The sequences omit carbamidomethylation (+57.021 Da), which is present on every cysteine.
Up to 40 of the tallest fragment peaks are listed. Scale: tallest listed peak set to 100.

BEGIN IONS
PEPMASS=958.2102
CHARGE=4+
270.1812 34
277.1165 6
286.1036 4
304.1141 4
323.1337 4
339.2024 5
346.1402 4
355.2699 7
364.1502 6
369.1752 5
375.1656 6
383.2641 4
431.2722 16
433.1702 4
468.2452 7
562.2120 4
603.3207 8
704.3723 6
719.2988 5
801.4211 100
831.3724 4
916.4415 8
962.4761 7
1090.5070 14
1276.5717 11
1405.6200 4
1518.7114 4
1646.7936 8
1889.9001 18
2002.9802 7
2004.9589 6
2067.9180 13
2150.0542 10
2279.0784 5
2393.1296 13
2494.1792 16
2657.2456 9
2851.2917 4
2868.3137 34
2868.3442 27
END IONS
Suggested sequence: LGVLSESFEPNYTNEFLGWKLEGESSDPTGDQKR (0.99)
Matched intensity: 81% | Bond coverage: 20 of 33 | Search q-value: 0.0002 | Measured neutral mass: 3828.812 Da
Assigned peaks: b3 (270.1812), internal-FE (277.1165), internal-SES-H2O (286.1036), internal-SES (304.1141), internal-ESF-H2O (346.1402), a4 (355.2699), internal-ESF (364.1502), internal-PNY (375.1656), b4 (383.2641), y3 (431.2722), y5 (603.3207), y6 (704.3723), internal-PNYTNE (719.2988), y7 (801.4211), y8 (916.4415), b9 (962.4761), y10 (1090.5070), y12 (1276.5717), y13 (1405.6200), y14 (1518.7114), y15 (1646.7936), y17 (1889.9001), y18 (2002.9802), y19 (2150.0542), y20 (2279.0784), y21 (2393.1296), y22 (2494.1792), y23 (2657.2456), y25-NH3 (2851.2917), y25 (2868.3442)

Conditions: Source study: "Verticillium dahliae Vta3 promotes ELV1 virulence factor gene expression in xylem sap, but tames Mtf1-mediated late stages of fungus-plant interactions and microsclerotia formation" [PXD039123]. The material is from Verticillium dahliae JR2. Sample details: strain: JR2; material: mycelium; medium: potato dextrose medium; time: 5 days growth; extract: GFP-Trap pull-down eluate. The digest was prepared with trypsin. Acquired on Q Exactive HF. Charge deconvolution was applied to those fragments whose charge was readable.